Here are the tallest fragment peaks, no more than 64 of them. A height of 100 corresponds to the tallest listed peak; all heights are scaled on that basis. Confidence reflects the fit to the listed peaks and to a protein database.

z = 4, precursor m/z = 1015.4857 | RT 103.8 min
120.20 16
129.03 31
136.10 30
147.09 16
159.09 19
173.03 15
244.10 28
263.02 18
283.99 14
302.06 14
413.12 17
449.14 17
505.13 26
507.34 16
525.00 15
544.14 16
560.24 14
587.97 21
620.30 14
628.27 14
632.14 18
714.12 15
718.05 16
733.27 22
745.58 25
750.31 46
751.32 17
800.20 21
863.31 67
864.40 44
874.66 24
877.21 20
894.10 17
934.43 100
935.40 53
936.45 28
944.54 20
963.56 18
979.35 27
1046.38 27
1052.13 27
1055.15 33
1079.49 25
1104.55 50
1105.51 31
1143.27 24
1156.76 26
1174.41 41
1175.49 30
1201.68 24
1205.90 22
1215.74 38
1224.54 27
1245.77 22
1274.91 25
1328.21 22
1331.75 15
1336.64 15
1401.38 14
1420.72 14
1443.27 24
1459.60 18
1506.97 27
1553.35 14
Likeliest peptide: GILGYTQDQVVSTDFNGDTHSSIFDADAGIALNENFVK 90%
Mods: none; Theoretical neutral mass: 4057.9181 Da; Precursor error: -1.1 ppm; Matched intensity: 40%
Peak assignments:
* 129.03 = y1-H2O
* 136.10 = imm Y
* 147.09 = y1
* 283.99 = b3
* 507.34 = y4
* 733.27 = b7
* 750.31 = y6
* 751.32 = y6 M+1
* 863.31 = y7
* 864.40 = y7 M+1
* 934.43 = y8
* 935.40 = y8 M+1
* 1104.55 = y10
* 1105.51 = y10 M+1
* 1174.41 = b11
* 1443.27 = y27²⁺
* 1459.60 = b14-H2O or y14-NH3
* 1506.97 = b29²⁺

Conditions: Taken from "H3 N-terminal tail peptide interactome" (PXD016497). The sample derives from Xenopus laevis. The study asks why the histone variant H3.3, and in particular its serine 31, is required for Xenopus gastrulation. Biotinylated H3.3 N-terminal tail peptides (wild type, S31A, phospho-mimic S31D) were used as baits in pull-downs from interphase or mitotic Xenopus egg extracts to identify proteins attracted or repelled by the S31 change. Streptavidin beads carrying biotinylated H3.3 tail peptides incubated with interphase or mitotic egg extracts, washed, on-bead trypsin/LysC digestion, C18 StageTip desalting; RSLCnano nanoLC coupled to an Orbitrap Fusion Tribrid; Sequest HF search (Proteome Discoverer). Sample details: material: egg extract; extract: biotinylated H3.3 N-terminal tail peptide pull-down, streptavidin beads. Proteolysis: trypsin. For these spectra the fragmentation method was HCD. Fragments were measured at unit resolution, so match them within 0.5 m/z.